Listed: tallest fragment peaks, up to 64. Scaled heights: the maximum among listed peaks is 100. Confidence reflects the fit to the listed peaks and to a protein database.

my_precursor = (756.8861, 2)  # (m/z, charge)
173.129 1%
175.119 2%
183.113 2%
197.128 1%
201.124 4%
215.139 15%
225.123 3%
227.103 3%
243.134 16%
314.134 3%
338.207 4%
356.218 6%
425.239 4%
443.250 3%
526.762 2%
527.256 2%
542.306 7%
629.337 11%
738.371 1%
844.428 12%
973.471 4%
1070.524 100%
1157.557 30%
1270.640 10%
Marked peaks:
175.119: y1
542.306: y5
629.337: y6
844.428: y8
973.471: y9
1070.524: y10
1157.557: y11
1270.640: y12
243.134: b2
356.218: b3
443.250: b4
526.762: y10-H2O(2+)
527.256: y10-NH3(2+)
225.123: b2-H2O
338.207: b3-H2O
425.239: b4-H2O
738.371: b7-H2O
215.139: a2
173.129: internal LS-CO
183.113: internal LS-H2O
201.124: internal LS
227.103: internal PE
314.134: internal SPE
Putative IDs:
1) EILSPESQSPNGVR - almost certain
Mods: none
Elemental formula: C63H105N19O24
Calculated mass: 1511.7580 Da
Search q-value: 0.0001
Source protein: Ribosomal RNA processing protein 1 homolog B (Rrp1b, Q91YK2)
Order not fixed by the main ion series: E1-I2, S7-Q8, P10-V13

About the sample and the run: The sample was sourced from Mus musculus. Experimental condition: material: RNA pull-down eluate from differentiated neuronal cell lysate; extract: desthiobiotinylated RNA affinity purification. The digest was prepared with trypsin. The experiment used Q Exactive HF as its mass spectrometer. These are deconvoluted peaks, so an ion of higher charge, the precursor included, can appear at its 1+ m/z.